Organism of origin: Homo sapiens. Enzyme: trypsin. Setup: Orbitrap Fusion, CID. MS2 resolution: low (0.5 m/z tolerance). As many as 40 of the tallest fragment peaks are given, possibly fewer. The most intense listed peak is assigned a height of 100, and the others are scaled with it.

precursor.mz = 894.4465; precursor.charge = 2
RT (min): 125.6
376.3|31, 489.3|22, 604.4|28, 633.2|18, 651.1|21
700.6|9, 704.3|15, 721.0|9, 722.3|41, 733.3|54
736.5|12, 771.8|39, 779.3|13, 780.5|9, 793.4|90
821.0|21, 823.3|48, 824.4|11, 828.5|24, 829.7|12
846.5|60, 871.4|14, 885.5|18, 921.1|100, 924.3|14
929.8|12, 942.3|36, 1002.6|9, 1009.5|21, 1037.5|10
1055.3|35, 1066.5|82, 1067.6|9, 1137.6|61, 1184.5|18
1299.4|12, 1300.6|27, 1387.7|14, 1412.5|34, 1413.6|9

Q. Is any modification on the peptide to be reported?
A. Yes. The peptide carries the following: a TMT 6/10/11-plex tag on K14.

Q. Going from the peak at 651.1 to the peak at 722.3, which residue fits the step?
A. Difference 71.2, in line with alanine (A) (residue mass 71.0).

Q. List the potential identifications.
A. SDPTSYAGYIEDLK(+229.16)
P(correct): 99%

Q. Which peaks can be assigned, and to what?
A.
376.3  y1
489.3  y2
604.4  y3
733.3  y4
846.5  y5
1009.5  y6
1066.5  y7
1137.6  y8
1300.6  y9
1387.7  y10
793.4  y12++
651.1  b6
722.3  b7
779.3  b8
942.3  b9
1055.3  b10
1184.5  b11
1299.4  b12
1412.5  b13
828.5  y5-H2O
633.2  b6-H2O
704.3  b7-H2O
924.3  b9-H2O
1037.5  b10-H2O
885.5  prec-H2O++
1067.6  y7 M+1
1413.6  b13 M+1

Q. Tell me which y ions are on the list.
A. y1, y2, y3, y4, y5, y6, y7, y8, y9, y10 and y12.

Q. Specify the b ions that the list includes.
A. b6, b7, b8, b9, b10, b11, b12 and b13.

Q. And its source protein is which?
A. Sodium/potassium-transporting ATPase subunit beta-3 (ATP1B3, P54709), residues 98 to 111.

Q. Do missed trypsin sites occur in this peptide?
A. The peptide contains none.